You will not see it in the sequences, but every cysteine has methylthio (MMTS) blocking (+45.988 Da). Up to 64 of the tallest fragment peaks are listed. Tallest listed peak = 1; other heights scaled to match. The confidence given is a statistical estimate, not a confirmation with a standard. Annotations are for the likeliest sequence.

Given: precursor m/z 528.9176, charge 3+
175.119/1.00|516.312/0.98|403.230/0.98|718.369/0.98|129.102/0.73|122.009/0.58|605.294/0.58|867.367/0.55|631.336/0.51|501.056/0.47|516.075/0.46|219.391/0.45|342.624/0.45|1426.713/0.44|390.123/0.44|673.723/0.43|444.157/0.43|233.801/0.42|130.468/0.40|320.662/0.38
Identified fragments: 175.12: y1 | 403.23: y3 | 516.31: y4 | 631.34: y5 | 605.29: b5 | 718.37: b6 | 867.37: b7
Best candidate: AKFEELCSDLLDR
Posterior probability: 99%
Next best: nothing close
Calculated mass: 1583.7324 Da; Error: -0.9 ppm; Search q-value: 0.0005; Neutral mass: 1583.731 Da

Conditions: Sample from Marchantia polymorpha. Proteolytic enzyme: trypsin. Mass spectrometer Orbitrap Exploris 480, fragmentation HCD.